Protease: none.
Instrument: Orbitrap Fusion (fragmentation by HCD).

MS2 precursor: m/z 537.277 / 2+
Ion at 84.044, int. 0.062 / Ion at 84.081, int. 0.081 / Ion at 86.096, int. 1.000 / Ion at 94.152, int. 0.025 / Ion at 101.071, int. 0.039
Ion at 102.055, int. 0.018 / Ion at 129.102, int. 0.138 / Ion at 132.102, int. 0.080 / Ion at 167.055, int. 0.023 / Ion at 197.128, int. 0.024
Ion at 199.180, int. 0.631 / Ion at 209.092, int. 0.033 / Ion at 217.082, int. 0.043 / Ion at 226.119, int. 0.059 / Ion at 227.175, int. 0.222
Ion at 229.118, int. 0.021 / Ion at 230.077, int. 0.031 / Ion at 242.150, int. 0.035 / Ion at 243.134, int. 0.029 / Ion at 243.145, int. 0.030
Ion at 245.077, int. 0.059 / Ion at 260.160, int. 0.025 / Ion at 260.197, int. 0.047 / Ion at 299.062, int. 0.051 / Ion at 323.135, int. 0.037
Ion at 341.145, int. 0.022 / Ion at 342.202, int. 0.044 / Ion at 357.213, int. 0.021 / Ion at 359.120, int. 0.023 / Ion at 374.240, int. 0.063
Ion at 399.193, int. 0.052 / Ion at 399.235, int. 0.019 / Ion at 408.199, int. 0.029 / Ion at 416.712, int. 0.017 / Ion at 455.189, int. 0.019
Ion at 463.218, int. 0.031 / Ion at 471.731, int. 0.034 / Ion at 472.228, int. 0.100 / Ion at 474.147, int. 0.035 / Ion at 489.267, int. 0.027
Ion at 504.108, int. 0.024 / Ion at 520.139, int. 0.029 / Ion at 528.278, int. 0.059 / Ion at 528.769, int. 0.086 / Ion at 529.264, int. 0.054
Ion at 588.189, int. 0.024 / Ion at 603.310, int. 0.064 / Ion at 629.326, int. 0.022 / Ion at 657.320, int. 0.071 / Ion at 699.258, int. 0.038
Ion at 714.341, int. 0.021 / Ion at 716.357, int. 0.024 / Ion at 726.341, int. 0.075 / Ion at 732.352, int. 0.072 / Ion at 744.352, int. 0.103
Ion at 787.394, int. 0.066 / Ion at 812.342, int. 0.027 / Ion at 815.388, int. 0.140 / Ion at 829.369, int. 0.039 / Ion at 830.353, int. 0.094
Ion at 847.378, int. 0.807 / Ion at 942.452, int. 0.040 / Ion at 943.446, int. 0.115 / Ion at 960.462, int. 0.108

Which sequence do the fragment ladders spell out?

Taking the precursor at m/z 537.277 with its charge of 2+, we get a neutral mass of 1072.539 Da.

Reading the y ions from the C-terminus, with water plus a proton (19.018) as the start:
y1 132.102: +113.084 = L/I
y2 260.197: +128.095 = K
y3 374.240: +114.043 = N
y4 489.267: +115.027 = D
y5 603.310: +114.043 = N
y6 732.352: +129.042 = E
y7 847.378: +115.026 = D
y8 960.462: +113.084 = L/I
Beyond the last y ion, up to the whole peptide (MH+): 113.08 = L/I

In the b series, reading runs from the N-terminus and begins at a proton (1.007):
b2 227.175: +226.168 = possibly L/I + L/I
b3 342.202: +115.027 = D
b? 942.452: +600.250 = a gap, left open
From: last b ion; to: whole peptide (MH+ - H2O); difference: 113.08 = L/I

The matched peptide reads LIDENDNKI and has a calculated mass of 1072.540 Da. The steps do not tell L from I, so the letters chosen there are not shown by the ladders.

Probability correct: 99%
Fragment matches: y1 at 132.102 | y2 at 260.197 | y3 at 374.240 | y4 at 489.267 | y5 at 603.310 | y6 at 732.352 | y7 at 847.378 | y8 at 960.462 | b2 at 227.175 | b3 at 342.202 | b8 at 942.452 | b8++ at 471.731 | y3-NH3 at 357.213 | y6-H2O at 714.341 | y7-H2O at 829.369 | y7-NH3 at 830.353 | y8-NH3 at 943.446 | b8-NH3++ at 463.218 | a2 at 199.180 | p-NH3++ at 528.769 | int. DE-CO at 217.082 | int. ID at 229.118 | int. ND at 230.077 | int. NK at 243.145 | int. DE at 245.077 | int. DEN at 359.120 | int. DEND at 474.147 | imm(E-H2O) at 84.044 | imm(K-NH3) at 84.081 | imm(L/I) at 86.096 | imm(E) at 102.055
Likely also present: RLEEESAQL [z=2] - y2 at 260.160 | b3 at 399.235 | b4 at 528.278 | b5 at 657.320 | b6 at 744.352 | b7 at 815.388